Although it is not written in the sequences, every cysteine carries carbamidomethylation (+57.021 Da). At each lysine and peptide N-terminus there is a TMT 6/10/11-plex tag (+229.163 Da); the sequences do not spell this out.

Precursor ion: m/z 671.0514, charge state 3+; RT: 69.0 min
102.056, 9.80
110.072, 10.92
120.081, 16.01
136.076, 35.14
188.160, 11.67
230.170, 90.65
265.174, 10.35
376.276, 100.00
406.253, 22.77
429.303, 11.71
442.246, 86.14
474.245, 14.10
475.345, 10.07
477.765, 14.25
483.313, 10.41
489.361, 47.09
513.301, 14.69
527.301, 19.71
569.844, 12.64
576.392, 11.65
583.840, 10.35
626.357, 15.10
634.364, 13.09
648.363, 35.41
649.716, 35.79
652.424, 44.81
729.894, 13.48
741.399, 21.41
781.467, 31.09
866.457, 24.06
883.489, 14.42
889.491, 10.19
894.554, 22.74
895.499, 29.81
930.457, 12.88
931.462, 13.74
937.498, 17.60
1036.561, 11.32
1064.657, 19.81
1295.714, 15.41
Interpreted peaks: 376.276 y1 | 489.361 y2 | 652.424 y3 | 781.467 y4 | 894.554 y5 | 1064.657 y7 | 474.245 b6^2+ | 483.313 b3-64 | 883.489 b6-64 | 930.457 b6-17 | 1295.714 b10-64 | 649.716 precursor-64^3+ | 102.056 E immonium | 136.076 Y immonium | 230.170 whole tag | 931.462 b6-17 iso1
Peptide matches:
1. GM[Oxidation]LREDAVLEYLK, probability 0.99
Mods: oxidation on M2
Chemical formula: C84[13C]8H153N19[15N]2O26S
Precursor error: +4.9 ppm
Cleavages seen: 6 of 12
Order taken from the database: G1-D6, A7-V8

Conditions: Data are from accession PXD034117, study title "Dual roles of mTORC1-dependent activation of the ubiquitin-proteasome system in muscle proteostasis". The sample under study is from Mus musculus. Conditions of this sample: material: skeletal muscle. The digestion used trypsin. Measurements were performed with Q Exactive HF as the instrument.